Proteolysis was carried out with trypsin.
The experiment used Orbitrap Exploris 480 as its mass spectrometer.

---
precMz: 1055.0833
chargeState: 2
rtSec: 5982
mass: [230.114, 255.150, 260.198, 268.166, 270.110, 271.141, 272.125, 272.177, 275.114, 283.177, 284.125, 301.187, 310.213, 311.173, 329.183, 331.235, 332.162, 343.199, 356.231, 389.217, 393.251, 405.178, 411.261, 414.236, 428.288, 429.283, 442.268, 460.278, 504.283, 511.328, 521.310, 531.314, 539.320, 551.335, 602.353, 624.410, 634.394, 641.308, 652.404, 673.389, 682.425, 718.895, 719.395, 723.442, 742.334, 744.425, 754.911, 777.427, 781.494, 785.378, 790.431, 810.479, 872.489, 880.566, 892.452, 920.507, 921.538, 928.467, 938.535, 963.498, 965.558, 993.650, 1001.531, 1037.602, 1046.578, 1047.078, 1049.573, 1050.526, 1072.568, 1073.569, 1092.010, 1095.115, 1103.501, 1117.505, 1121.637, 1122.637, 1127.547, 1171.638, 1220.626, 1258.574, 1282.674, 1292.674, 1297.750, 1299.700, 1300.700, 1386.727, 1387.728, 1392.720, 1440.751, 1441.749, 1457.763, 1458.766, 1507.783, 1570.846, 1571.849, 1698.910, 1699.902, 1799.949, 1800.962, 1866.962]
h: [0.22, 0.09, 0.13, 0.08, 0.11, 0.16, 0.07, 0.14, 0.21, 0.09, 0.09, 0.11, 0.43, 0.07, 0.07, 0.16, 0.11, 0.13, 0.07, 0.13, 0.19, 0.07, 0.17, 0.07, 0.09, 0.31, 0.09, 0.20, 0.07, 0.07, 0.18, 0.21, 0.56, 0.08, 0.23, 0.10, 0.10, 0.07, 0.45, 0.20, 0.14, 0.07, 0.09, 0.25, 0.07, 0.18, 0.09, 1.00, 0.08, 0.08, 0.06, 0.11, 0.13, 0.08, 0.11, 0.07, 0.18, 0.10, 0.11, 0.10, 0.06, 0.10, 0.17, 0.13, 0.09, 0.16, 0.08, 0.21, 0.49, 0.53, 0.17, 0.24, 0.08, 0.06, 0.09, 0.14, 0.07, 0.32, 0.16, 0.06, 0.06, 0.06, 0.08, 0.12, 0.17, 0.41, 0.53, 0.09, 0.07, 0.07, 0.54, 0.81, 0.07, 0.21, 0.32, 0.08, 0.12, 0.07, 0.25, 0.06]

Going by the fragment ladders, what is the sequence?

Charge 2+ and m/z 1055.0833 put the neutral mass of the precursor at 2108.152 Da.

y fragments, read from the C-terminus, starting with one water and one proton (19.018):
y2 260.198: +241.180 = possibly K + L/I (order not shown)
y3 331.235: +71.037 = A
y4 460.278: +129.043 = E
y5 531.314: +71.036 = A
y6 602.353: +71.039 = A
y7 673.389: +71.036 = A
y8 744.425: +71.036 = A
y9 872.489: +128.064 = Q
y10 1001.531: +129.042 = E
y11 1072.568: +71.037 = A
y12 1171.638: +99.070 = V
y13 1299.700: +128.062 = Q
y14 1386.727: +87.027 = S
y15 1457.763: +71.036 = A
y16 1570.846: +113.083 = L/I
y17 1698.910: +128.064 = Q
y18 1799.949: +101.039 = T
Beyond the last y ion, up to the whole peptide (MH+): 309.21 = a gap, left open

b ladder as read from the N-terminus, with a proton (1.007) as the base:
b ion 310.213: +309.206 = a gap, left open
b ion 411.261: +101.048 = T
b ion 539.320: +128.059 = Q
b ion 652.404: +113.084 = L/I
b ion 723.442: +71.038 = A
b ion 810.479: +87.037 = S
b ion 938.535: +128.056 = Q
b ion 1037.602: +99.067 = V

Putting the steps together: [gap 309.206]TQLASQVAEQAAAAEA[gap 241.180]. This is not a full sequence. L = Leu or Ile.

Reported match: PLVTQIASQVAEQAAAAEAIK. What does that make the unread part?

The gap of 309.206 is PLV, calculated 309.205.
The gap of 241.180 is IK, calculated 241.179.
The peptide's calculated mass is 2108.148 Da.

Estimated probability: 99%
Annotation:
230.114: int. TQ
260.198: y2
271.141: int. QAA
272.125: int. AAE
310.213: b3
311.173: int. VTQ-H2O
329.183: int. VTQ
331.235: y3
343.199: int. TQI
393.251: b4-H2O
411.261: b4
414.236: int. TQIA
442.268: y4-H2O
460.278: y4
511.328: a5
521.310: b5-H2O
531.314: y5
539.320: b5
602.353: y6
624.410: a6
634.394: b6-H2O
652.404: b6
673.389: y7
723.442: b7
744.425: y8
810.479: b8
872.489: y9
938.535: b9
1001.531: y10
1037.602: b10
1046.578: precursor-NH3++
1047.078: precursor-NH3++ 13C
1072.568: y11
1073.569: y11 13C
1171.638: y12
1282.674: y13-NH3
1299.700: y13
1300.700: y13 13C
1386.727: y14
1387.728: y14 13C
1440.751: y15-NH3
1441.749: y15-NH3 13C
1457.763: y15
1458.766: y15 13C
1570.846: y16
1571.849: y16 13C
1698.910: y17
1699.902: y17 13C
1799.949: y18